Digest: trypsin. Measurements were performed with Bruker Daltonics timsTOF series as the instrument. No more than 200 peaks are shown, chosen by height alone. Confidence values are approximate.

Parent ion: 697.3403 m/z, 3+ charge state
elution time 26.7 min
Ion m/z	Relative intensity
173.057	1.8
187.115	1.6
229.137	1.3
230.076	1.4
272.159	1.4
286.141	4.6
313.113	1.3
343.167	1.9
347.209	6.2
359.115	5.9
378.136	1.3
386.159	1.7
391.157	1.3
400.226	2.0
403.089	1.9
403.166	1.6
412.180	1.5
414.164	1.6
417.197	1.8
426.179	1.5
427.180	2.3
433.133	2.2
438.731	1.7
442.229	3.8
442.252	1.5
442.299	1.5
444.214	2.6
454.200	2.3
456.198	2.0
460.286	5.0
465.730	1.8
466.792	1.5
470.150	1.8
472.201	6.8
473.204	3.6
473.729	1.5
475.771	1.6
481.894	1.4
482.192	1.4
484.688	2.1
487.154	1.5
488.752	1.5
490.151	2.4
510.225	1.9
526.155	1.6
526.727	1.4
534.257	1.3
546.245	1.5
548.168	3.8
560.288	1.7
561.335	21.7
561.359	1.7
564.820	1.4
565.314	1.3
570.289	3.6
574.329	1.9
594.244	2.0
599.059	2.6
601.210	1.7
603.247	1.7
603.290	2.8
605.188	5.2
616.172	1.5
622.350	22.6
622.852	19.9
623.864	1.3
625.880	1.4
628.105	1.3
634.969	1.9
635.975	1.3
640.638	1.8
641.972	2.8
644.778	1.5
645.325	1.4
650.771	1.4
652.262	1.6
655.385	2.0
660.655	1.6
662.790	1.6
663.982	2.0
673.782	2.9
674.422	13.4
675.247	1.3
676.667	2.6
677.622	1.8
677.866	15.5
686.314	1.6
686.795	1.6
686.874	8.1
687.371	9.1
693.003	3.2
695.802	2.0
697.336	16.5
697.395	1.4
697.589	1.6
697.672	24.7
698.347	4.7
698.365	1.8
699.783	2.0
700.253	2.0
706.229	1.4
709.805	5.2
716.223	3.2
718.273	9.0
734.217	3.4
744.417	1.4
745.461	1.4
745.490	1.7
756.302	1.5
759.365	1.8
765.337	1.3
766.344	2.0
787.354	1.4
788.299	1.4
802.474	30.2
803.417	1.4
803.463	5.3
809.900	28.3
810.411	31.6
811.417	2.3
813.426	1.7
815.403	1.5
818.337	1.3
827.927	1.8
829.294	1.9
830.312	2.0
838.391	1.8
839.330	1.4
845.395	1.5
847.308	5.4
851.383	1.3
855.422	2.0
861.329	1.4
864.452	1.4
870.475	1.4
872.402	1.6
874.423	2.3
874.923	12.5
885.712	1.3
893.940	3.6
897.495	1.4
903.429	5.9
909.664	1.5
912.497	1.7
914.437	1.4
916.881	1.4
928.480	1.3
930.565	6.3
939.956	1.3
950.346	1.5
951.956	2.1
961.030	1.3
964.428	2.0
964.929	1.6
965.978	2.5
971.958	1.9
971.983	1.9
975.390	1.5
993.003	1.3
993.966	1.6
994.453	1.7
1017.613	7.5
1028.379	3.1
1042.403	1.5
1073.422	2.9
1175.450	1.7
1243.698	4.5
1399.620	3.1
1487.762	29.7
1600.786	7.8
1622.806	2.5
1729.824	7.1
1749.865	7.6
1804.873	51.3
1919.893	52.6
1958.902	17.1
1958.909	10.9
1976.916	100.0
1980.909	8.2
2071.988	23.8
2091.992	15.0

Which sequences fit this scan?
LGDGEMDEPESKGAITIATR (high)

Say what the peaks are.
y3 +ATR: 347.209
y4 +I: 460.286
y5 +T: 561.335
y6 +I: 674.422
y7 +A: 745.461
y8 +G: 802.474
y9 +K: 930.565
y10 +S: 1017.613
y12 +PE: 1243.698
y12 2+: 622.350
y13 2+ +E: 686.874
y14 +D: 1487.762
y15 2+ +M: 809.900
y16 2+ +E: 874.423
y17 +G: 1804.873
y18 +D: 1919.893
y18 3+: 640.638
y19 +G: 1976.916
b3 +LGD: 286.141
b4 +G: 343.167
b5 +E: 472.201
b6 +M: 603.247
b7 +D: 718.273
b8 +E: 847.308
b10 +PE: 1073.422
b12 2+ +SK: 644.778
b15 2+ +GAI: 765.337
b17 2+ +TI: 872.402
y11-H2O 2+: 564.820
y11-NH3 2+: 565.314
y13-H2O 2+: 677.866
y15-H2O: 1600.786
y16-H2O: 1729.824
y17-H2O 2+: 893.940
y18-NH3 2+: 951.956
y19-H2O: 1958.909
b5-H2O: 454.200
b7-H2O: 700.253
b8-H2O: 829.294
b14-H2O 2+: 699.783
precursor 3+: 697.336
int. GD: 173.057
int. GDG: 230.076
int. PESK: 442.229
int. PESKGA: 570.289
b5 isotope: 473.204
y12 2+ isotope: 622.852
y13 2+ isotope: 687.371
precursor 3+ isotope: 697.672